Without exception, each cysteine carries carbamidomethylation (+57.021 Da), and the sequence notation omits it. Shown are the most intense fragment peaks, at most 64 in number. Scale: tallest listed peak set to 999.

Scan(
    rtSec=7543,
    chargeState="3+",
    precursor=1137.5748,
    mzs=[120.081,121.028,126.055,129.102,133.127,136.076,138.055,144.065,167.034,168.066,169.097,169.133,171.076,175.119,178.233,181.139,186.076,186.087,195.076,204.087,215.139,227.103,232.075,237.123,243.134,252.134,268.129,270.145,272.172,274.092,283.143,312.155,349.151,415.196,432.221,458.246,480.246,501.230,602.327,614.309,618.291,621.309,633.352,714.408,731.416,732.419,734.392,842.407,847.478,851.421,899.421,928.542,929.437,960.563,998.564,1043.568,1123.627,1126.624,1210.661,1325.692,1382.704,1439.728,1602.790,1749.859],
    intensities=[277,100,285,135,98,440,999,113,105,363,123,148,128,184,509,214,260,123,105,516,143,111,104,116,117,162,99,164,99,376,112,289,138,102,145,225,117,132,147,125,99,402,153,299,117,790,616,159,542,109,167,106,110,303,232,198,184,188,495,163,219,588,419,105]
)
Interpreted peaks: 181.139 = y1; 458.246 = y3; 621.309 = y4; 734.392 = y5; 847.478 = y6; 960.563 = y7; 1123.627 = y8; 1210.661 = y9; 1325.692 = y10; 1382.704 = y11; 1439.728 = y12; 1602.790 = y13; 1749.859 = y14; 243.134 = b2; 215.139 = a2; 252.134 = int(PAT-H2O); 270.145 = int(PAT); 312.155 = int(PVD); 349.151 = int(YGQ); 480.246 = int(PVDPA); 618.291 = int(PATYGQ); 120.081 = immonium F; 136.076 = immonium Y
Possible identities:
1) IEGSDK(+4.03)VPVDPATYGQFYGGDSYIILYNYR(+6.02) (strong)
Modifications: a SILAC label on K6 and a heavy SILAC label on R30
Chemical formula: C151[13C]6H222[2H]4N36O49
Explained intensity: 43%
Precursor neutral mass: 3409.703 Da
Residues the ladder does not order: I1-E2, G3-Q16, N28-Y29

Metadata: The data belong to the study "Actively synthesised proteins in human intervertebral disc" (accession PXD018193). Sample organism: Homo sapiens. The sample: material: nucleus pulposus; clinical group: adolescent idiopathic scoliosis (young, non-degenerated); treatment: ex vivo explant culture with heavy arginine and lysine in hypoxia (1% oxygen); time: 7 days; medium: arginine- and lysine-free alpha-MEM with 10% dialysed FBS, Arg6 and Lys4. Peptides were generated by digestion with trypsin. Tandem mass spectra were obtained on Orbitrap Fusion Lumos by means of HCD fragmentation.